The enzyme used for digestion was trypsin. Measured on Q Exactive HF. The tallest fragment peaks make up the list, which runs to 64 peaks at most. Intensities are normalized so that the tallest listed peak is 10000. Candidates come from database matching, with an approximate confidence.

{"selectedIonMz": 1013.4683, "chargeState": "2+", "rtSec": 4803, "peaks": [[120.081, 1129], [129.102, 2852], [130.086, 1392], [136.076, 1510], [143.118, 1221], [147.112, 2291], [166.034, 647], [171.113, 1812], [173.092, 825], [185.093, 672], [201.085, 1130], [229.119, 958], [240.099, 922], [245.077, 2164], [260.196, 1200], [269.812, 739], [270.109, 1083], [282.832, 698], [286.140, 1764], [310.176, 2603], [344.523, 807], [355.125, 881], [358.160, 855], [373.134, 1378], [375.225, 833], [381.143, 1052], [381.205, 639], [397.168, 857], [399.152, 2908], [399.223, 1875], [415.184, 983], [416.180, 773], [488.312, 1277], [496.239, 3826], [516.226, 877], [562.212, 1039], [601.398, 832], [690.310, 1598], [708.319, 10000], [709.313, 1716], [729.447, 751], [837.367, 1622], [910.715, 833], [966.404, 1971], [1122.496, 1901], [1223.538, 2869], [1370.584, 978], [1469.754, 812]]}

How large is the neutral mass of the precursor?
By the relation M = (m/z − 1.00728) × 2, M is 2024.922 Da.

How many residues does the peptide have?
Length: 18 residues.

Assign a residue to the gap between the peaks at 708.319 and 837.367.
The step is 129.048; glutamate (E) has residue mass 129.043 and matches it.

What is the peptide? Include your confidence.
- LGLDEQFTGVEEPDGEYK: confident

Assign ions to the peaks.
- 120.08: Imm-F
- 129.10: y1-18
- 130.09: y1-17
- 136.08: Imm-Y
- 143.12: a2
- 147.11: y1
- 171.11: b2
- 229.12: int(LD)
- 245.08: int(DE)
- 270.11: int(PDG)
- 286.14: int(GLD)
- 310.18: y2
- 355.13: int(DEQ-18)
- 358.16: int(LDE)
- 373.13: int(DEQ)
- 399.15: int(EPDG)
- 399.22: b4
- 415.18: int(GLDE)
- 496.24: y4
- 562.21: int(PDGEY)
- 690.31: y6-18
- 708.32: y6
- 837.37: y7
- 966.40: y8
- 1122.50: y10
- 1223.54: y11

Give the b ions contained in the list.
b2 and b4.